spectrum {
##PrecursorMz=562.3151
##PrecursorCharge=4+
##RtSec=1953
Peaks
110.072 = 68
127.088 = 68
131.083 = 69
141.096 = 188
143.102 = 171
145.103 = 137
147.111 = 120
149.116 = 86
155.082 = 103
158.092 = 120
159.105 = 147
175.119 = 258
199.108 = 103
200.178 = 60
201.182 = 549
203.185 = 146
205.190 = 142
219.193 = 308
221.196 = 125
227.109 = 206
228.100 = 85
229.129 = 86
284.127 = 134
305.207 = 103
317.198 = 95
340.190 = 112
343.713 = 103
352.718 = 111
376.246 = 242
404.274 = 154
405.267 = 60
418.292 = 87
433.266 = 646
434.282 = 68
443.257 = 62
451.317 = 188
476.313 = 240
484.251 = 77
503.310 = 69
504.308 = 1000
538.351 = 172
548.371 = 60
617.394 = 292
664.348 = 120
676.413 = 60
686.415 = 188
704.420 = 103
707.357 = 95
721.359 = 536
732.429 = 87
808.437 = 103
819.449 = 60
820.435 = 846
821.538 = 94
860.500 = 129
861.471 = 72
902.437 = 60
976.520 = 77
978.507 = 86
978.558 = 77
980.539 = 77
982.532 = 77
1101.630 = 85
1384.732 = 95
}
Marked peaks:
110.072	imm. H
376.246	b1+
433.266	b2+
451.317	y1+
476.313	a3+
504.308	b3+
538.351	y2+
617.394	b4+
686.415	b5-H2O+
704.420	b5+
732.429	y4+
860.500	y6+
1101.630	y8+
1384.732	y11+
Interpretation: (itraq8)-AGAISASGPELQGAGHSK(itraq8)
Estimated probability: 99%
Could also be: none close
PTMs: an iTRAQ 8-plex tag on the N-terminus and an iTRAQ 8-plex tag on K18
Chemical formula: C82[13C]14H160N28[15N]2O31
Theoretical neutral mass: 2245.2276 Da
Precursor mass error: +1.6 ppm
Bond coverage: 11 of 17
Protein match: Neuroblast differentiation-associated protein AHNAK (AHNAK, Q09666)
Position in protein: 226-243
Protein's organism: Homo sapiens
Order not shown by the fragments: A6-S7, G8-E10, L11-Q12, G13-A14, G15-H16

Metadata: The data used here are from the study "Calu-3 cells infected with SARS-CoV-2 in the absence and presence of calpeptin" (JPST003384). Sampled organism(s): Homo sapiens. Recorded for this sample: strain: Calu-3; material: cells. Digestion of the proteins employed trypsin. The experiment used TripleTOF 5600 as its mass spectrometer.